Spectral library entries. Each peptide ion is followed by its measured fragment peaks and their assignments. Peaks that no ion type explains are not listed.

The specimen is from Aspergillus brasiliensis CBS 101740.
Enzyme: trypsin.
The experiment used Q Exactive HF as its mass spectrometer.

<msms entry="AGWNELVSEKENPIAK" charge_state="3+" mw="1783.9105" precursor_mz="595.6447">
<mzs>129.066 129.102 130.086 147.113 159.091 201.123 218.149 243.135 282.180 301.132 357.175 428.288 508.275 542.331 557.810 614.351 670.361 678.868 727.382 735.895 799.457 857.438 1015.540</mzs>
<intensities>7 28 8 16 100 7 19 9 5 5 13 12 14 9 17 12 5 15 8 27 8 12 35</intensities>
<assignment>"b2" "y1-H2O" "y1-NH3" "y1" "immonium W" "y2-NH3" "y2" "int(EL)" "int(PIA)" "int(WN)" "int(NEL)" "y4" "y9^2+" "y5" "y10^2+" "y11^2+" "y12-NH3^2+" "y12^2+" "y13-NH3^2+" "y13^2+" "y7" "y15^2+" "y9"</assignment>
</msms>
Estimated probability: 0.99

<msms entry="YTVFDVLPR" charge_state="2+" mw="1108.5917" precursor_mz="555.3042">
<mzs>86.097 120.081 136.076 201.124 237.124 247.107 255.143 265.118 272.171 484.325 599.350 746.416 845.477</mzs>
<intensities>100 32 80 22 39 33 16 24 22 35 34 51 38</intensities>
<assignment>"immonium L/I" "immonium F" "immonium Y" "int(TV)" "a2" "b2-H2O" "y2-NH3" "b2" "y2" "y4" "y5" "y6" "y7"</assignment>
</msms>
Estimated probability: 0.99

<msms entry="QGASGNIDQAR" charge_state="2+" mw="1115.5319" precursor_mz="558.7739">
<mzs>84.045 101.072 168.076 175.119 240.097 246.155 374.214 472.210 489.240 549.767 602.325 610.298 716.368 756.358 773.384 860.421 931.456</mzs>
<intensities>29 38 29 35 22 25 48 15 67 100 32 17 21 19 52 40 19</intensities>
<assignment>"immonium Q-NH3" "a1" "b2-H2O" "y1" "b3-NH3" "y2" "y3" "y4-NH3" "y4" "prec-H2O^2+" "y5" "b7-H2O" "y6" "y7-NH3" "y7" "y8" "y9"</assignment>
</msms>
Estimated probability: 0.99

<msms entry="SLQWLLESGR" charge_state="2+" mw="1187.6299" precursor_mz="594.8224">
<mzs>84.045 86.097 101.071 158.093 159.091 173.128 175.118 201.123 232.140 242.149 287.148 302.146 315.143 319.172 329.182 448.213 485.756 515.257 561.298 628.345 674.383 860.460 988.518</mzs>
<intensities>21 41 78 7 7 100 12 46 8 6 10 5 7 41 25 40 38 8 75 5 65 95 30</intensities>
<assignment>"immonium E-H2O" "immonium L/I" "immonium Q" "y1-NH3" "immonium W" "a2" "y1" "b2" "y2" "int(LQ)" "int(QW-CO)" "y3-NH3" "int(QW)" "y3" "b3" "y4" "y8-H2O^2+" "b4" "y5" "b5" "y6" "y7" "y8"</assignment>
</msms>
Estimated probability: 0.99